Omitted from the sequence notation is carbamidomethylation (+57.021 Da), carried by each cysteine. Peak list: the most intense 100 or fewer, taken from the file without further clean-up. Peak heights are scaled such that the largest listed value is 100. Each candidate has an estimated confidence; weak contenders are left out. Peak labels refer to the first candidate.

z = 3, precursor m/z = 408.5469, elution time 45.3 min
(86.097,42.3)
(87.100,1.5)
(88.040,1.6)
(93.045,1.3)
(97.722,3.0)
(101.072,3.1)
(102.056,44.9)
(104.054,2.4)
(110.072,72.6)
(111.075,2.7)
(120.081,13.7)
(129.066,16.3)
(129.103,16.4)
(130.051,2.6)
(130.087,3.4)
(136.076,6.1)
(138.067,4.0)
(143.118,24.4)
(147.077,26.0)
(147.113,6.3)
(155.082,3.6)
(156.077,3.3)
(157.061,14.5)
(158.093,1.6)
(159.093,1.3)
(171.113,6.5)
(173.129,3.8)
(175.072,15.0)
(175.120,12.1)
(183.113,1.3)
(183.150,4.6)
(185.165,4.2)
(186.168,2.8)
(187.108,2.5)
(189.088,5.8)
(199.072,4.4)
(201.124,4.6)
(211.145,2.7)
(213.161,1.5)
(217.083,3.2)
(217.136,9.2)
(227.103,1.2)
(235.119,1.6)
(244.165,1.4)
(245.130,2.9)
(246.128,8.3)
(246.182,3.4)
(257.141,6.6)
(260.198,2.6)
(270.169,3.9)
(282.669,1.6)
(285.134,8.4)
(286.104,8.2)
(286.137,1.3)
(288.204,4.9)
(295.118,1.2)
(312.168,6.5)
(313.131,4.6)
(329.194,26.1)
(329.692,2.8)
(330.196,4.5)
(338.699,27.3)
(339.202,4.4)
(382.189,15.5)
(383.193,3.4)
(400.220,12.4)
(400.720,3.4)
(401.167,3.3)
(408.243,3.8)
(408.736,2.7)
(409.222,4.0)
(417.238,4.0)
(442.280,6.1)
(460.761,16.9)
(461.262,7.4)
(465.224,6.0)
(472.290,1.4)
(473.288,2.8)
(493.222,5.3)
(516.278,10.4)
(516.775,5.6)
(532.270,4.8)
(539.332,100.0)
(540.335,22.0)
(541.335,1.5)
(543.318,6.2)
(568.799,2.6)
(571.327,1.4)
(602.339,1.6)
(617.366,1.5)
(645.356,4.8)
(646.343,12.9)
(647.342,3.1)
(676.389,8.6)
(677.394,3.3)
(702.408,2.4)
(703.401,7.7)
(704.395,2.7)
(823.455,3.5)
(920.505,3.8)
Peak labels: 86.097 = Imm-L/I, 87.100 = Imm-L/I isotope, 102.056 = Imm-E, 110.072 = Imm-H, 111.075 = Imm-H isotope, 120.081 = Imm-F, 147.077 = a2, 155.082 = int. PG, 157.061 = b2-H2O, 158.093 = y1-NH3, 175.072 = b2, 175.120 = y1, 183.150 = int. PL-CO, 189.088 = int. SE-CO, 199.072 = int. SE-H2O, 211.145 = int. PL, 217.083 = int. SE, 217.136 = int. PF-CO, 227.103 = int. EP, 235.119 = int. HP, 245.130 = int. PF, 257.141 = int. FH-CO, 270.169 = y5++, 285.134 = int. FH, 286.104 = b3-H2O, 286.137 = int. FH isotope, 312.168 = y3-NH3, 329.194 = y3, 330.196 = y3 isotope, 338.699 = y6++, 339.202 = y6++ isotope, 382.189 = int. PFH, 383.193 = int. PFH isotope, 401.167 = b4, 442.280 = y4, 460.761 = y8++, 461.262 = y8++ isotope, 516.278 = y9-H2O++, 516.775 = y9-H2O++ isotope, 539.332 = y5, 540.335 = y5 isotope, 541.335 = y5 2nd isotope, 568.799 = y10++, 676.389 = y6, 677.394 = y6 isotope, 823.455 = y7, 920.505 = y8
Leading candidate: SSEPFHPLPGR
Probability correct: 0.99
Modifications: none
Formula: C55H82N16O16
Monoisotopic mass: 1222.6095 Da
Precursor error: +7.7 ppm
Intensity explained: 71%
Cleavages seen: 9 of 10
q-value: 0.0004
Protein's organism: Nematostella vectensis
Neutral mass: 1222.619 Da
Termini: one end was not made by the enzyme

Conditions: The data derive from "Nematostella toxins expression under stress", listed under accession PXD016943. Sampled organism(s): Nematostella vectensis. Recorded for this sample: material: whole polyps (3 females pooled); strain: North Carolina population; treatment: control (20 °C, normal conditions). Digestion: trypsin. These are HCD spectra acquired on Q Exactive.